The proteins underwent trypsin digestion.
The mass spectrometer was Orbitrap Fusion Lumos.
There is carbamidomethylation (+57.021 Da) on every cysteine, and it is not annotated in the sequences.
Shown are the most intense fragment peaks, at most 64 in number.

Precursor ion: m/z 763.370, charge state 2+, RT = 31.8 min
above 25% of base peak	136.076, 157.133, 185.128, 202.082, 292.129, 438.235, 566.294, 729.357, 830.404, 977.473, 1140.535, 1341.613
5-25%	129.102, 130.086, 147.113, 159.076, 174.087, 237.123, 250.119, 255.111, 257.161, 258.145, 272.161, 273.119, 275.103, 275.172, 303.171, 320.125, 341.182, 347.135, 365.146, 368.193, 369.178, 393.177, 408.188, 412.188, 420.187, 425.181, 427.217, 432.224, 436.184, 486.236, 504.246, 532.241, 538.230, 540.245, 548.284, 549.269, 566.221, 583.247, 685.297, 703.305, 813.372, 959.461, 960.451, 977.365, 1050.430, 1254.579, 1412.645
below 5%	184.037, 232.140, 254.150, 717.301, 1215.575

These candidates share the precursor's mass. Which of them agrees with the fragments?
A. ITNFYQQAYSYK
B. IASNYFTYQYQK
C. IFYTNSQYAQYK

Choice B (IASNYFTYQYQK). Matched b and y ions stand at 2 for A, 15 for B and 3 for C.

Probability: 99%
Fragment ions: 147.113 -> y1, 275.172 -> y2, 438.235 -> y3, 566.294 -> y4, 729.357 -> y5, 830.404 -> y6, 977.473 -> y7, 1140.535 -> y8, 1254.579 -> y9, 1341.613 -> y10, 1412.645 -> y11, 185.128 -> b2, 272.161 -> b3, 549.269 -> b5, 960.451 -> b8, 129.102 -> y1-H2O, 130.086 -> y1-NH3, 257.161 -> y2-H2O, 258.145 -> y2-NH3, 548.284 -> y4-H2O, 813.372 -> y6-NH3, 959.461 -> y7-H2O, 254.150 -> b3-H2O, 368.193 -> b4-H2O, 369.178 -> b4-NH3, 532.241 -> b5-NH3, 157.133 -> a2, 159.076 -> internal AS, 174.087 -> internal SN-CO, 202.082 -> internal SN, 255.111 -> internal ASN-H2O, 273.119 -> internal ASN, 292.129 -> internal YQ, 347.135 -> internal SNY-H2O, 365.146 -> internal SNY, 393.177 -> internal TYQ, 412.188 -> internal YFT, 420.187 -> internal QYQ, 425.181 -> internal NYF, 436.184 -> internal ASNY, 540.245 -> internal FTYQ, 136.076 -> immonium Y